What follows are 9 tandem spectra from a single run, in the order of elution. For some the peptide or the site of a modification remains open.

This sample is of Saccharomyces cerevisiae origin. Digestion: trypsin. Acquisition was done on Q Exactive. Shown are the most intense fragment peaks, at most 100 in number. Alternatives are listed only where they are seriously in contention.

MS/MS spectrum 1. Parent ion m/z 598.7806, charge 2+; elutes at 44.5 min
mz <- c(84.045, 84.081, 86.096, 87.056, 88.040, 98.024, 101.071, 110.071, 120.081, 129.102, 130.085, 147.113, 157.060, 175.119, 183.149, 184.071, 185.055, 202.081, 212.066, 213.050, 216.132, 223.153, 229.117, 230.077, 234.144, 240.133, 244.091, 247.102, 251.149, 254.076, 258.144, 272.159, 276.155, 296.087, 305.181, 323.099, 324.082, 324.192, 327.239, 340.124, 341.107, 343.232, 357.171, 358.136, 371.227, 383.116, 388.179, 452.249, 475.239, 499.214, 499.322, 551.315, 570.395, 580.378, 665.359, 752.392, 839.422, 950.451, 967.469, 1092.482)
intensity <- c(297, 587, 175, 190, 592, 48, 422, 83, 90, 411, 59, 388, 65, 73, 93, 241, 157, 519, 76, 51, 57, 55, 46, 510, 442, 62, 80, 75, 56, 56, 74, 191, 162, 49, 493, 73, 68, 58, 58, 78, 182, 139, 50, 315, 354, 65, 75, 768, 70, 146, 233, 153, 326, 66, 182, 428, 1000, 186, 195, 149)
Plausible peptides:
#1 NDQSSNVFASK, probability 0.99
Explained intensity: 70% | Protein's organism: Saccharomyces cerevisiae | Measured neutral mass: 1195.547 Da
Ion assignments:
84.05	imm. Q-NH3
84.08	imm. K-NH3
87.06	a1
88.04	imm. D
101.07	imm. Q
120.08	imm. F
129.10	y1-H2O
130.09	y1-NH3
147.11	y1
202.08	a2
212.07	b2-H2O
213.05	b2-NH3
216.13	y2-H2O
230.08	b2
234.14	y2
244.09	int(DQ)
305.18	y3
340.12	b3-H2O
341.11	b3-NH3
358.14	b3
388.18	int(SSNV)
452.25	y4
475.24	y9-H2O^2+
551.32	y5
665.36	y6
752.39	y7
839.42	y8
950.45	y9-NH3

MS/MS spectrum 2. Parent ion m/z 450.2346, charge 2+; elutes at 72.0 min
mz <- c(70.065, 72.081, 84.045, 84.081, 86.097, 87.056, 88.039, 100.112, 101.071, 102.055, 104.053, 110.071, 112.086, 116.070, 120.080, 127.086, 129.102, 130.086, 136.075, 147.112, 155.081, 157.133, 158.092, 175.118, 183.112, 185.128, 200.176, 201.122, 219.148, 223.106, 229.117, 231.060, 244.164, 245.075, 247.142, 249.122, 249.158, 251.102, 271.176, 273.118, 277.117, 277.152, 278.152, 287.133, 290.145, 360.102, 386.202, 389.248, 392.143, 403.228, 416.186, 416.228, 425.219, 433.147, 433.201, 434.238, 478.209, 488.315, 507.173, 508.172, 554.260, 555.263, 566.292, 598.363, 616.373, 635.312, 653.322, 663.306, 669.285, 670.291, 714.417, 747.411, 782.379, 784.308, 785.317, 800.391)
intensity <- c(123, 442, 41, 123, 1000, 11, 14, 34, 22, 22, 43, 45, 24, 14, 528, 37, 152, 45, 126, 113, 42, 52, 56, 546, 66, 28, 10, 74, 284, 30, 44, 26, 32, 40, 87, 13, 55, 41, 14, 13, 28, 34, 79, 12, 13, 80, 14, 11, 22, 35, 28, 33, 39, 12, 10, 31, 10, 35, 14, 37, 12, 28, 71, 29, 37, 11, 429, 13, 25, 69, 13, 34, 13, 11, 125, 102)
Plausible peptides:
#1 VFSYIDR, probability 0.99
Explained intensity: 67% | Protein's organism: Saccharomyces cerevisiae | Measured neutral mass: 898.455 Da
Ion assignments:
72.08	imm. V
86.10	imm. L/I
88.04	imm. D
112.09	imm. R-NH3
120.08	imm. F
136.08	imm. Y
158.09	y1-NH3
175.12	y1
201.12	int(ID-CO)
219.15	a2
223.11	int(SY-CO)
229.12	int(ID)
247.14	b2
249.16	int(YI-CO)
251.10	int(SY)
273.12	y2-NH3
277.15	int(YI)
290.15	y2
386.20	y3-NH3
403.23	y3
566.29	y4
635.31	y5-H2O
653.32	y5
782.38	y6-H2O
800.39	y6

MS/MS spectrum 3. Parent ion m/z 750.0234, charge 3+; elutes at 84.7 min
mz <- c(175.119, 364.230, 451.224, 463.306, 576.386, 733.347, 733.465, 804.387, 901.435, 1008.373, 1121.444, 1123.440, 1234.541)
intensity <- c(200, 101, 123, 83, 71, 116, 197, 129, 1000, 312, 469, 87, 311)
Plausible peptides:
#1 M[Oxidation]SYNTHEEIIIPAADQASNK, probability 0.90
Explained intensity: 77% | Protein's organism: Saccharomyces cerevisiae | Measured neutral mass: 2247.048 Da
Ion assignments:
451.22	y9^2+
733.35	y7
804.39	y8
901.44	y9
1008.37	b8
1121.44	b9
1234.54	b10

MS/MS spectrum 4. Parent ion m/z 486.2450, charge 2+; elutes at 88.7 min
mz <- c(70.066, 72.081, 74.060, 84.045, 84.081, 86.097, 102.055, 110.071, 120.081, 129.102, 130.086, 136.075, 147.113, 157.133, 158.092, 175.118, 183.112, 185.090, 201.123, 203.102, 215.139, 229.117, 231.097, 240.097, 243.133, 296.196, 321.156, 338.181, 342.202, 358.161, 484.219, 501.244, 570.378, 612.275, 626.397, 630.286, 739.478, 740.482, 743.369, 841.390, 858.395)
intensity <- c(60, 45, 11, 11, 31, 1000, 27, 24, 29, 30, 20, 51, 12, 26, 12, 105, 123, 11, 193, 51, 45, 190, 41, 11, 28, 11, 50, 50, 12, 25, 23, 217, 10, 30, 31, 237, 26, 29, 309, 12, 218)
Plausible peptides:
#1 LDLEYYR, probability 0.99
Explained intensity: 81% | Protein's organism: Saccharomyces cerevisiae | Measured neutral mass: 970.475 Da
Ion assignments:
84.05	imm. E-H2O
86.10	imm. L/I
102.06	imm. E
136.08	imm. Y
158.09	y1-NH3
175.12	y1
201.12	a2
215.14	int(LE-CO)
229.12	b2
243.13	int(LE)
321.16	y2-NH3
338.18	y2
342.20	b3
358.16	int(DLE)
484.22	y3-NH3
501.24	y3
612.28	y4-H2O
630.29	y4
743.37	y5
858.40	y6

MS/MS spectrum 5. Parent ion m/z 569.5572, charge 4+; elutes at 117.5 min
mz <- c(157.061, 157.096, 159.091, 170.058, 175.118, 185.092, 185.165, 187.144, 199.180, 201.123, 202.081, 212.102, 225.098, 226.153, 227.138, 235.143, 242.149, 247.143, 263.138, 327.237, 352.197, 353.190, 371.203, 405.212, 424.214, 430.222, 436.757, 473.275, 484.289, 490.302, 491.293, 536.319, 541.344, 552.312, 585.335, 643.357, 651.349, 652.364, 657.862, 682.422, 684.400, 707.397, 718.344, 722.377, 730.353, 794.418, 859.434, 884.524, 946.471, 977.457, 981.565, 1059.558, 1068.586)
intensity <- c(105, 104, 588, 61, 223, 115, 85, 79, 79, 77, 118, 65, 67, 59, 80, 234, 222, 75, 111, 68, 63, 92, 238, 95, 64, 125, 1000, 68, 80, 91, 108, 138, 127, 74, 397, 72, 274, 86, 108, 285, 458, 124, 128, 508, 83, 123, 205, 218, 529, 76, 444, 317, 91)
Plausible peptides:
#1 SNSDLHLLNNVSPSIVTLHSK, probability 0.90
Explained intensity: 25% | Protein's organism: Saccharomyces cerevisiae | Measured neutral mass: 2274.200 Da
Ion assignments:
202.08	b2
352.20	int(TLH)
353.19	y3-H2O
371.20	y3
484.29	y4
491.29	y9^2+
585.34	y5
684.40	y6
884.52	y8
977.46	b9-NH3
981.57	y9
1068.59	y10

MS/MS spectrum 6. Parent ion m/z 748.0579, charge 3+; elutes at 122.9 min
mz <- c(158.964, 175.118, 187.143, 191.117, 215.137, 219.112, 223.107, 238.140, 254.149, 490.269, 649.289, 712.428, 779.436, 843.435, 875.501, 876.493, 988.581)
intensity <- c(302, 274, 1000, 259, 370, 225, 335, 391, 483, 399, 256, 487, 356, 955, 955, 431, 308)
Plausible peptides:
#1 RIDTLLYLM[Oxidation]TYPQQPM[Oxidation]VK, probability 0.90
Explained intensity: 44% | Protein's organism: Saccharomyces cerevisiae | Measured neutral mass: 2241.152 Da
Ion assignments:
490.27	y4
712.43	b6
779.44	y7-CH4SO
843.44	y7
875.50	b7
988.58	b8

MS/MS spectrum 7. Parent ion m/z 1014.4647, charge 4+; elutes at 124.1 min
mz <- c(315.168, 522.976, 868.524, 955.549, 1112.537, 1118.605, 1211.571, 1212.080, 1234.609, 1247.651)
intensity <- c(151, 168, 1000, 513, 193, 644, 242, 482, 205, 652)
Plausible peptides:
#1 LVDDDENNPSHYPHPYEYEIDHQEYSPEILQIR, probability 0.60
Measured neutral mass: 4053.830 Da
Ion assignments:
868.52	y7
955.55	y8
1118.61	y9
1211.57	y19^2+
1212.08	y19^2+ 13C
1247.65	y10

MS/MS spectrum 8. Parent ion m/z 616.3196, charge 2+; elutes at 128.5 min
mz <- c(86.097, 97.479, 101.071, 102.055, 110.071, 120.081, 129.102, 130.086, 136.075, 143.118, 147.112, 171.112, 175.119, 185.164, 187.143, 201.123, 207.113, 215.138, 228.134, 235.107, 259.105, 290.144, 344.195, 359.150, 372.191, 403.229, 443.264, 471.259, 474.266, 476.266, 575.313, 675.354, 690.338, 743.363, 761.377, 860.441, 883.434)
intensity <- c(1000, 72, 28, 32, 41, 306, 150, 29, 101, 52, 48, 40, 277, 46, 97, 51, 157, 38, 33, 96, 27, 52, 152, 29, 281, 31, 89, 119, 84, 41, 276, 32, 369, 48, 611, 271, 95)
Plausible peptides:
#1 [Gln->pyro-Glu]-QFIVADTAIDR, probability 0.99
Explained intensity: 78% | Protein's organism: Saccharomyces cerevisiae | Measured neutral mass: 1230.625 Da
Ion assignments:
86.10	imm. L/I
101.07	imm. Q
120.08	imm. F
143.12	int(VA-CO)
171.11	int(VA)
175.12	y1
259.11	b2
290.14	y2
344.20	a3
372.19	b3
403.23	y3
443.26	a4
471.26	b4
474.27	y4
575.31	y5
690.34	y6
743.36	y7-H2O
761.38	y7
860.44	y8

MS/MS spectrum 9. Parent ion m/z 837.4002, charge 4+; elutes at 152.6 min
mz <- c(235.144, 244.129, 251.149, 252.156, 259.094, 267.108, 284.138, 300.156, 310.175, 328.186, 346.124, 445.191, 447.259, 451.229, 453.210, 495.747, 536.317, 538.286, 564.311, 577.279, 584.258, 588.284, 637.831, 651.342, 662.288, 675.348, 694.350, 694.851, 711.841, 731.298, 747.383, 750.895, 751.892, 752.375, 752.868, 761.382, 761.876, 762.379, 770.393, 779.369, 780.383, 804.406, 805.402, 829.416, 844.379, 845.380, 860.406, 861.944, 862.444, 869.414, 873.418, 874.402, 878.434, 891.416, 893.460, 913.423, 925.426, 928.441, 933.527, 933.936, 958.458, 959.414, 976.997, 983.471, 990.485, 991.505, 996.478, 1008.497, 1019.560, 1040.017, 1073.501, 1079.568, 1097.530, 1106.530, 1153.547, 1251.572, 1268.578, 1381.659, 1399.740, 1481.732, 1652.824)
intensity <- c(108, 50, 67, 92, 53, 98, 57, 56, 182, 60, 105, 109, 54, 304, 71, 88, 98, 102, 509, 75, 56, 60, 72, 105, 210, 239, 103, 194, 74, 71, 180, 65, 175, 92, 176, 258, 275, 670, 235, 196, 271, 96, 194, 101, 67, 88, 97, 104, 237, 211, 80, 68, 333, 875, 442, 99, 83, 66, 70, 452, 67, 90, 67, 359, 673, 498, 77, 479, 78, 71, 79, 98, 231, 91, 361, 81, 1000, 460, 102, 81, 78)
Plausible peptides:
#1 ALEHLSEIDKDGNVSEEVIDYVESHDLYK, probability 0.90
Explained intensity: 66% | Protein's organism: Saccharomyces cerevisiae | Measured neutral mass: 3345.572 Da
Ion assignments:
244.13	int(DK)
251.15	int(HL)
267.11	int(EH)
310.18	y2
328.19	int(VID)
346.12	int(SEE)
445.19	int(SEID)
451.23	b4
453.21	int(VESH)
495.75	y8^2+
536.32	a5
538.29	y4
564.31	b5
577.28	y9^2+
651.34	b6
675.35	y5
711.84	b13^2+
752.38	b14-H2O^2+
752.87	b14-NH3^2+
761.38	b14^2+
762.38	y6
780.38	b7
860.41	b16-H2O^2+
869.41	b16^2+
873.42	y7-H2O
874.40	y7-NH3
891.42	y7
893.46	b8
913.42	y15^2+
925.43	b17-NH3^2+
928.44	y24^3+
933.94	b17^2+
983.47	b18^2+
990.49	y8
1008.50	b9
1040.02	b19^2+
1097.53	b20^2+
1153.55	y9
1268.58	y10
1381.66	y11